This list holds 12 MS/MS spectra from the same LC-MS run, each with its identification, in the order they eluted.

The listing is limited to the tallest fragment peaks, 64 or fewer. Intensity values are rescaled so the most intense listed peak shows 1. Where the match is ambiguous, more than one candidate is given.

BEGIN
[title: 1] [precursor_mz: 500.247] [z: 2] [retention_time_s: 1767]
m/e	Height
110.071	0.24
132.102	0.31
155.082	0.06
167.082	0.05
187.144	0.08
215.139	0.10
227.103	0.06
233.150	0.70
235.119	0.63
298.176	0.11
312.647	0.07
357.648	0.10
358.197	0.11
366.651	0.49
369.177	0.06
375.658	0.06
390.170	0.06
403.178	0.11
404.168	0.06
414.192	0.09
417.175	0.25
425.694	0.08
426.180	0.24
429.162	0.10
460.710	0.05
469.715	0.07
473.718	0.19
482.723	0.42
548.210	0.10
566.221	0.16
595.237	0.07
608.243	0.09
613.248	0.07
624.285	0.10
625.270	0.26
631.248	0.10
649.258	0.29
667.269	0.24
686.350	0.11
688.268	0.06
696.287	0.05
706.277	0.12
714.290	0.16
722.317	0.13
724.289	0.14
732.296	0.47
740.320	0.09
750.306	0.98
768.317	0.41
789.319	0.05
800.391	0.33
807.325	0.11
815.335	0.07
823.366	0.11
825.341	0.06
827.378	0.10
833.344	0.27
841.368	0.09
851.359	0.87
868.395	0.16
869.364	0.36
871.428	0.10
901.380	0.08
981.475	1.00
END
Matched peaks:
* 132.102 = y1
* 358.197 = y3
* 686.350 = y6
* 800.391 = y7
* 871.428 = y8
* 868.395 = b8
* 624.285 = b6-H2O
* 625.270 = b6-NH3
* 312.647 = b6-H2O(2+)
* 722.317 = b7-NH3
* 851.359 = b8-NH3
* 425.694 = b8-H2O(2+)
Suggested sequence: QANGRDPEL [0.99]
Backbone bonds with an ion: 5 of 8
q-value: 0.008
Protein's organism: Homo sapiens
Apparently also in the isolation window: HPTDDTTTL [z=2] - y2 233.150, b2 235.119, b5 566.221, b6 667.269, b7 768.317, b8 869.364

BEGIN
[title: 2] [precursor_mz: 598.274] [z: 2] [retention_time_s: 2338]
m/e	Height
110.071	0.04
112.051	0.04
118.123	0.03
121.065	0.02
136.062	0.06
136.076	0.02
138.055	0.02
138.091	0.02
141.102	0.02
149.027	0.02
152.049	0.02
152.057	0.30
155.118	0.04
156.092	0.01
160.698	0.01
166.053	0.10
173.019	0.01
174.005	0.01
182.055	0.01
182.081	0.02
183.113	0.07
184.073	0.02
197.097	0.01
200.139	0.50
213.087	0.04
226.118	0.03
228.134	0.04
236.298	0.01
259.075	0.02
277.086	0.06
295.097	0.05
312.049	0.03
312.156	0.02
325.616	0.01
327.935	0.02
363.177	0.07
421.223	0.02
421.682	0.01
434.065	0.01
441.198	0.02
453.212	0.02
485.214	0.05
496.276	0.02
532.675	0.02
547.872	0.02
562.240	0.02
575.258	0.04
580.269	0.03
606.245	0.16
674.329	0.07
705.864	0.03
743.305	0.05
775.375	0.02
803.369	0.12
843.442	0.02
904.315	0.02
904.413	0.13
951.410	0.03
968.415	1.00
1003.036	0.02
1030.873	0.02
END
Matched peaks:
* 166.053 = y1
* 295.097 = y2
* 606.245 = y5
* 743.305 = y6
* 968.415 = y8
* 228.134 = b2
* 277.086 = y2-H2O
* 904.413 = y8-CH4SO
* 200.139 = a2
* 213.087 = internal PD
* 226.118 = internal PQ
* 312.156 = internal PDV
* 363.177 = internal PQH
* 441.198 = internal PDVE
* 575.258 = internal PQHPD
* 674.329 = internal PQHPDV
* 110.071 = imm H
Suggested sequence: NLPQHPDVEM[Oxidation] [0.95]
Backbone bonds with an ion: 5 of 9
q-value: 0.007
Protein's organism: Homo sapiens

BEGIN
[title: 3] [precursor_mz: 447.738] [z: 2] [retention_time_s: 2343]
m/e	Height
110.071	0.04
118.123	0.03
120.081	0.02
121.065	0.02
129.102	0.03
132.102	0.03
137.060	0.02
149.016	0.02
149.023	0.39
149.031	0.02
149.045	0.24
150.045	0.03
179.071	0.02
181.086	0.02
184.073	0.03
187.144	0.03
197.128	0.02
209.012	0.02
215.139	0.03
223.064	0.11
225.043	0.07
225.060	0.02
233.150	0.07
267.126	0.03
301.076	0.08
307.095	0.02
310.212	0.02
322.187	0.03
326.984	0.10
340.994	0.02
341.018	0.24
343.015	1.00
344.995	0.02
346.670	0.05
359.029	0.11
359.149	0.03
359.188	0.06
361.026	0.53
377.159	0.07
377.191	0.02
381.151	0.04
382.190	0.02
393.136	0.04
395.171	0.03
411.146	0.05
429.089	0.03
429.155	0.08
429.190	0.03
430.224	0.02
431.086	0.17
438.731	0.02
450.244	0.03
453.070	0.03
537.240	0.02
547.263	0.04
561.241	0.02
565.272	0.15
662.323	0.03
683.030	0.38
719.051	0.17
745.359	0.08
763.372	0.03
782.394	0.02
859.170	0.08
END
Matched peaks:
* 132.102 = y1
* 233.150 = y2
* 322.187 = b3
* 450.244 = b5
* 565.272 = b6
* 662.323 = b7
* 763.372 = b8
* 382.190 = b8(2+)
* 215.139 = y2-H2O
* 346.670 = y7-H2O(2+)
* 547.263 = b6-H2O
* 745.359 = b8-H2O
* 438.731 = prec-H2O(2+)
* 110.071 = imm H
Suggested sequence: LAHGADPTL [0.90]
Backbone bonds with an ion: 5 of 8
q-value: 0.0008
Protein's organism: Homo sapiens

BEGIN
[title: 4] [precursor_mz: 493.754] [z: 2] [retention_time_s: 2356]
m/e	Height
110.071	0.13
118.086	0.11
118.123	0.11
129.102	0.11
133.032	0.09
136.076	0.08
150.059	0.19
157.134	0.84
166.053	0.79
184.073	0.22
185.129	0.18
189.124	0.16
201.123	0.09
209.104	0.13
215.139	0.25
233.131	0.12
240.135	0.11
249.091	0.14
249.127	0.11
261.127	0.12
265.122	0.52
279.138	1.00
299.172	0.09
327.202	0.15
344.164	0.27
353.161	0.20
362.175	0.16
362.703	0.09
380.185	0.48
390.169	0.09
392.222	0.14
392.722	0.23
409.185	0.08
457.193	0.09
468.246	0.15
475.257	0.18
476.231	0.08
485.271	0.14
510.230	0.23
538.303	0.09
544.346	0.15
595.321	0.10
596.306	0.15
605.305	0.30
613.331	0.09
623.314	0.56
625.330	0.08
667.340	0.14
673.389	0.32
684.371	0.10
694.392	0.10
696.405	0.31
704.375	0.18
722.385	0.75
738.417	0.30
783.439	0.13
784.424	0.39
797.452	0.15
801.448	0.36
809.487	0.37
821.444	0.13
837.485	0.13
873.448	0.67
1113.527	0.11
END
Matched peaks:
* 166.053 = y1
* 265.122 = y2
* 209.104 = b2
* 409.185 = b4
* 510.230 = b5
* 623.314 = b6
* 722.385 = b7
* 821.444 = b8
* 201.123 = y2-CH4SO
* 605.305 = b6-H2O
* 704.375 = b7-H2O
* 595.321 = a6
* 694.392 = a7
* 110.071 = imm H
Suggested sequence: HAEATIVVM[Oxidation] [0.99]
Backbone bonds with an ion: 6 of 8
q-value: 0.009
Protein's organism: Homo sapiens
Apparently also in the isolation window: ALQEKVQAV [z=2] - y1 118.086, b2 185.129, y2 189.124, y5 544.346, y6 673.389, b7 797.452, y7 801.448

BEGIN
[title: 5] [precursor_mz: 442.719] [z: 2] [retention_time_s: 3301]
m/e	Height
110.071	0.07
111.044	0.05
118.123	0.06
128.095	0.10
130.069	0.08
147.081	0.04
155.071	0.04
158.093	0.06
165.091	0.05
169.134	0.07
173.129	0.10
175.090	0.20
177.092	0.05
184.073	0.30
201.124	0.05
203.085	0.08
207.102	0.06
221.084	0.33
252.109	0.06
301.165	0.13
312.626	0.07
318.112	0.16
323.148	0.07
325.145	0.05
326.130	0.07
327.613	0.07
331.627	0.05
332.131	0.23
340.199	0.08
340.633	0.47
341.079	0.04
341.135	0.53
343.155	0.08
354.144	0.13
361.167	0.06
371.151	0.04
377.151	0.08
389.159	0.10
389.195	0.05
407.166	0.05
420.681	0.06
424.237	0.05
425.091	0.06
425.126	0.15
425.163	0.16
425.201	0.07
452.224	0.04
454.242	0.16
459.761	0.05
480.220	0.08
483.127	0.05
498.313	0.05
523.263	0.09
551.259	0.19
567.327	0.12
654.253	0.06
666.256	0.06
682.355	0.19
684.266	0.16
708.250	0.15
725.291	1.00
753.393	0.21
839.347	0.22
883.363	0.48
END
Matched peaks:
* 340.199 = y3
* 454.242 = y5
* 567.327 = y6
* 682.355 = y7
* 753.393 = y8
* 203.085 = b2
* 318.112 = b3
* 175.090 = a2
* 110.071 = imm H
Suggested sequence: MADIGGHAI [0.99]
Backbone bonds with an ion: 5 of 8
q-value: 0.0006
Protein's organism: Homo sapiens

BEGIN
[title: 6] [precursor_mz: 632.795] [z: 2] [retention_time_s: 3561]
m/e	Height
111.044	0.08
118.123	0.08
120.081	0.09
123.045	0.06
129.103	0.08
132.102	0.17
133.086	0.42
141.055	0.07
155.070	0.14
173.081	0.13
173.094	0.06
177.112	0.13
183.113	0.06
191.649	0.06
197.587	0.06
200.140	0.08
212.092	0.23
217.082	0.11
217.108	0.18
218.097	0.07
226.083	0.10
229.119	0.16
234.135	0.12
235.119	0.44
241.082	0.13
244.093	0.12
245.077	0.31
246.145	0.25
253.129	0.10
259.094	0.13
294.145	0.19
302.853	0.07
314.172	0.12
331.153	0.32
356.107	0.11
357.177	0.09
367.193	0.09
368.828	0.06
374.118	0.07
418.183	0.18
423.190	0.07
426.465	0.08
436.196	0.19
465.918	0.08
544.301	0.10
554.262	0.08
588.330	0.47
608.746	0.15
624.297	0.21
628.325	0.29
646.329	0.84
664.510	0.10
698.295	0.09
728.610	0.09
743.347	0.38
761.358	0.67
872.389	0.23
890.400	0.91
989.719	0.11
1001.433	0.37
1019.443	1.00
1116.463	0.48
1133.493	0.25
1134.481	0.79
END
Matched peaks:
* 132.102 = y1
* 246.145 = y2
* 235.119 = b2
* 436.196 = b4
* 646.329 = b6
* 761.358 = b7
* 890.400 = b8
* 1019.443 = b9
* 1133.493 = b10
* 229.119 = y2-NH3
* 357.177 = y3-H2O
* 217.108 = b2-H2O
* 331.153 = b3-H2O
* 418.183 = b4-H2O
* 628.325 = b6-H2O
* 743.347 = b7-H2O
* 872.389 = b8-H2O
* 1001.433 = b9-H2O
* 1116.463 = b10-NH3
* 217.082 = internal DE-CO
* 226.083 = internal EN-H2O
* 241.082 = internal EE-H2O
* 244.093 = internal EN
* 245.077 = internal DE
* 259.094 = internal EE
* 356.107 = internal DEE-H2O
* 374.118 = internal DEE
* 624.297 = internal PNSPLD
* 698.295 = internal PLDEEN
Suggested sequence: HPNSPLDEENL [0.99]
Backbone bonds with an ion: 7 of 10
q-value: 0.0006
Protein's organism: Homo sapiens

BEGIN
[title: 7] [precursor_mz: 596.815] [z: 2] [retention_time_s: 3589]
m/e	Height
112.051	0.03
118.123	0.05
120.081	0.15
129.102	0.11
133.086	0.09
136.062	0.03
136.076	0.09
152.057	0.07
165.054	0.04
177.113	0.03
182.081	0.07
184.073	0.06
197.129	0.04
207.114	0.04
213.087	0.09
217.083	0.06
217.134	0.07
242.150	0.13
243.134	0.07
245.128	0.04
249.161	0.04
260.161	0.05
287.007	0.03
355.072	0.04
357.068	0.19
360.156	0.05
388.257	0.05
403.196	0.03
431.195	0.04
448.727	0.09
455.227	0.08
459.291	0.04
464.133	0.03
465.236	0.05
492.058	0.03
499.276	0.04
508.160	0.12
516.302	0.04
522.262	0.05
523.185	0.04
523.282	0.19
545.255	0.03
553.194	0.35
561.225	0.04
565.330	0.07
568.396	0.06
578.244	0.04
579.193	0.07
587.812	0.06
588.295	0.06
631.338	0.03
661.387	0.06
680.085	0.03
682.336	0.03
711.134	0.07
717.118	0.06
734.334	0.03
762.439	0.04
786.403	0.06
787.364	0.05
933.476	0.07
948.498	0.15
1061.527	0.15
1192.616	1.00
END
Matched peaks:
* 260.161 = y2
* 388.257 = y3
* 459.291 = y4
* 661.387 = y6
* 762.439 = y7
* 948.498 = y9
* 523.282 = y10(2+)
* 245.128 = b2
* 360.156 = b3
* 431.195 = b4
* 734.334 = b7
* 933.476 = b9
* 1061.527 = b10
* 242.150 = y2-H2O
* 243.134 = y2-NH3
* 787.364 = b8-H2O
* 522.262 = b10-H2O(2+)
* 217.134 = a2
* 403.196 = a4
* 587.812 = prec-H2O(2+)
* 588.295 = prec-NH3(2+)
* 1192.616 = prec
* 120.081 = imm F
Suggested sequence: FPDATTTAKQL [0.99]
Backbone bonds with an ion: 9 of 10
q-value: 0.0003
Protein's organism: Homo sapiens

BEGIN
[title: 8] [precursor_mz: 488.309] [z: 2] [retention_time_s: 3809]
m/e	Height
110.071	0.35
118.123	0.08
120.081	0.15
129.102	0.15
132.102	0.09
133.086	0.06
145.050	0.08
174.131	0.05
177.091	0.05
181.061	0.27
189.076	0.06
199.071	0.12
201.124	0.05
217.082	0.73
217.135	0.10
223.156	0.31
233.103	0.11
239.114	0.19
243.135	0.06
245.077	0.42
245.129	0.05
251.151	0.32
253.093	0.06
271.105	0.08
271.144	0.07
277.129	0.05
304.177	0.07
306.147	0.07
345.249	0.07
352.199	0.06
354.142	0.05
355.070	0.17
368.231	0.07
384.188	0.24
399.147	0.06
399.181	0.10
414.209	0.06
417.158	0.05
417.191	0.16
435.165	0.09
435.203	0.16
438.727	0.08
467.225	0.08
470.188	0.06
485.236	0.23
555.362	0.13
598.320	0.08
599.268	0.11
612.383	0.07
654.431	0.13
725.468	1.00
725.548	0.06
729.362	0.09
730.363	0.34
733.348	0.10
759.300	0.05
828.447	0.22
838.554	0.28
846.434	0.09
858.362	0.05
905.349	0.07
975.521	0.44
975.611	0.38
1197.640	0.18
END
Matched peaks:
* 132.102 = y1
* 555.362 = y5
* 654.431 = y6
* 725.468 = y7
* 838.554 = y8
* 251.151 = b2
* 368.231 = y3-NH3
* 304.177 = b3-H2O
* 223.156 = a2
* 975.611 = prec
* 110.071 = imm H
Suggested sequence: HLAVVAPRL [0.99]
Backbone bonds with an ion: 5 of 8
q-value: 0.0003
Protein's organism: Homo sapiens
Apparently also in the isolation window: DEMLTHDI [z=2] - b2 245.077, y3 384.188, y4 485.236, y5 598.320, y6 729.362

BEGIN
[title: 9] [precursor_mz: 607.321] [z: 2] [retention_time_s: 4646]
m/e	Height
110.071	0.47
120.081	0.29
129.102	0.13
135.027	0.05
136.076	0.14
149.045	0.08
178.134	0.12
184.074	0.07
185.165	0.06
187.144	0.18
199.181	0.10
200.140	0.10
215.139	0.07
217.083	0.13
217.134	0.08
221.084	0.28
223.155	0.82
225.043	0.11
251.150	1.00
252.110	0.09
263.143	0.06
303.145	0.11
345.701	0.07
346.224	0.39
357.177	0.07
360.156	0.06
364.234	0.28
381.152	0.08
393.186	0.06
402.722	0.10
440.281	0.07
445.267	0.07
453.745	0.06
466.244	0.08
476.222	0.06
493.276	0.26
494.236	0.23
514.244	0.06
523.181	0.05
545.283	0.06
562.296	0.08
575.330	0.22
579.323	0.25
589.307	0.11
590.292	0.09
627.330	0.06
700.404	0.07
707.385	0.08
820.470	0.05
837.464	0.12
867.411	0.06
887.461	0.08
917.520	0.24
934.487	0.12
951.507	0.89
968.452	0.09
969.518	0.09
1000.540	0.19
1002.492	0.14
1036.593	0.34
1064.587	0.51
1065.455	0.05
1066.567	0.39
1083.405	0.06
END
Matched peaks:
* 263.143 = y2
* 514.244 = y4
* 627.330 = y5
* 969.518 = y8
* 1066.567 = y9
* 360.156 = b3
* 700.404 = b6
* 837.464 = b7
* 951.507 = b8
* 1064.587 = b9
* 934.487 = b8-NH3
* 217.134 = a2
* 1036.593 = a9
* 110.071 = imm H
* 120.081 = imm F
Suggested sequence: FPDKVLHNIM [0.90]
Backbone bonds with an ion: 8 of 9
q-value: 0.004
Protein's organism: Homo sapiens

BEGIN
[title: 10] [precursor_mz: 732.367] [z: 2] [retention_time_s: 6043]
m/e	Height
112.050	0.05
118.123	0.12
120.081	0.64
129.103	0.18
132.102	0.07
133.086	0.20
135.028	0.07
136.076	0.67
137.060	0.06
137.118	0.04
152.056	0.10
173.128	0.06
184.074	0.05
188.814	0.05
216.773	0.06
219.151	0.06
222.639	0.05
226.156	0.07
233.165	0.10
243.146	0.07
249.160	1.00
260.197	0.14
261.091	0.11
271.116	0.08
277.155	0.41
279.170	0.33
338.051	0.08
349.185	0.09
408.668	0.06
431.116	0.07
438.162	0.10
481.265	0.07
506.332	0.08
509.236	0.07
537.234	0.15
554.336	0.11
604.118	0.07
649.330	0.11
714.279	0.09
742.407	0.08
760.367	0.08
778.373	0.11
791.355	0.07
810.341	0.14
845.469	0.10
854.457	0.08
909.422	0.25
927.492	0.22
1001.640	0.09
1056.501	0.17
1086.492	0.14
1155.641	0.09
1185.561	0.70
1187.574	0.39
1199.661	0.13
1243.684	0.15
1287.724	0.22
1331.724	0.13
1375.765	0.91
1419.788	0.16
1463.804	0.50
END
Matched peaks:
* 132.102 = y1
* 279.170 = y2
* 506.332 = y4
* 927.492 = y8
* 1187.574 = y10
* 277.155 = b2
* 537.234 = b4
* 1086.492 = b9
* 1185.561 = b10
* 249.160 = a2
* 243.146 = internal NK
* 261.091 = internal ME
* 120.081 = imm F
* 136.076 = imm Y
Suggested sequence: YLMEGSYNKVFL [0.99]
Backbone bonds with an ion: 6 of 11
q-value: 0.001
Protein's organism: Homo sapiens

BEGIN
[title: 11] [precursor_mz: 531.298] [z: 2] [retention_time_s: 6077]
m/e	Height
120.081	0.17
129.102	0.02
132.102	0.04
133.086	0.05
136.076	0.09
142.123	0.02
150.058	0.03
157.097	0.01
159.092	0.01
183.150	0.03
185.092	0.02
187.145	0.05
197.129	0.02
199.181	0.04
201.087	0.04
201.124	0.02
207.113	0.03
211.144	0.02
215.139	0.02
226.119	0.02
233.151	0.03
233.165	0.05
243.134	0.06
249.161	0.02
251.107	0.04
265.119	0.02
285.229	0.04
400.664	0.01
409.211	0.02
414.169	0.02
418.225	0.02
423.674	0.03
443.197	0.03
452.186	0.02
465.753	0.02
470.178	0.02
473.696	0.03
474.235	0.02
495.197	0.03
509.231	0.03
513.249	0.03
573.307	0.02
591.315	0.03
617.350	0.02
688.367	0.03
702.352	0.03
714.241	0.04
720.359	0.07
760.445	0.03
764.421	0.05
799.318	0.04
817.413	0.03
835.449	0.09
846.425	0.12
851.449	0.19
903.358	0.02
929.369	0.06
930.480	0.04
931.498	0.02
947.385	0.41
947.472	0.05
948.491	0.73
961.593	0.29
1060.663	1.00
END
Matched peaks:
* 132.102 = y1
* 617.350 = y5
* 764.421 = y6
* 851.449 = y7
* 211.144 = b2
* 688.367 = b6
* 465.753 = b8(2+)
* 243.134 = y2-H2O
* 183.150 = a2
* 120.081 = imm F
Suggested sequence: LPSFDKLEL [0.99]
Backbone bonds with an ion: 5 of 8
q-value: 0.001
Protein's organism: Homo sapiens

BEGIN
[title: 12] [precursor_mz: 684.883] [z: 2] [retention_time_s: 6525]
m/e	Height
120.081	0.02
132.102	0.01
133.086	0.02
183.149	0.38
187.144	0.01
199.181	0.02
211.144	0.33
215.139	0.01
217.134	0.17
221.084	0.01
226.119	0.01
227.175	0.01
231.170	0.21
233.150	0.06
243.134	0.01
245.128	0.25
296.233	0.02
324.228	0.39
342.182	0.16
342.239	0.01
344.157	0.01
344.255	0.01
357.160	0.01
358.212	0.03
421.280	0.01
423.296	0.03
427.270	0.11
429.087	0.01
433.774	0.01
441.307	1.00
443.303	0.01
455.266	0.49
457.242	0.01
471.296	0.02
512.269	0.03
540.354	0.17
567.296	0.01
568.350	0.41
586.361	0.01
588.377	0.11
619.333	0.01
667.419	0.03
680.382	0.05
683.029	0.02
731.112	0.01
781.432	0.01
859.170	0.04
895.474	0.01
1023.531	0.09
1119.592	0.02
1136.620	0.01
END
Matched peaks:
* 132.102 = y1
* 233.150 = y2
* 357.160 = b3
* 567.296 = b5
* 680.382 = b6
* 781.432 = b7
* 895.474 = b8
* 1023.531 = b9
* 1136.620 = b10
* 215.139 = y2-H2O
* 1119.592 = b10-NH3
Suggested sequence: MPQPLLTNQITL [0.90]
Backbone bonds with an ion: 8 of 11
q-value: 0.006
Protein's organism: Homo sapiens

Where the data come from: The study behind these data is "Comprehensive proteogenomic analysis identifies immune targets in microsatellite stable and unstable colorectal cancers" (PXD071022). Material from Homo sapiens was analysed. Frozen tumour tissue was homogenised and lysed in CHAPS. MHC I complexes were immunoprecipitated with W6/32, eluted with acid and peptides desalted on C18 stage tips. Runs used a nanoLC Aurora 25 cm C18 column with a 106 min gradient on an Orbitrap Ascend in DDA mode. The sample: material: primary tumor tissue (rectum); clinical group: rectum adenocarcinoma; extract: HLA class I peptides (W6/32 immunoprecipitation). Enzyme: none (no digestion step). Measured on Orbitrap Ascend.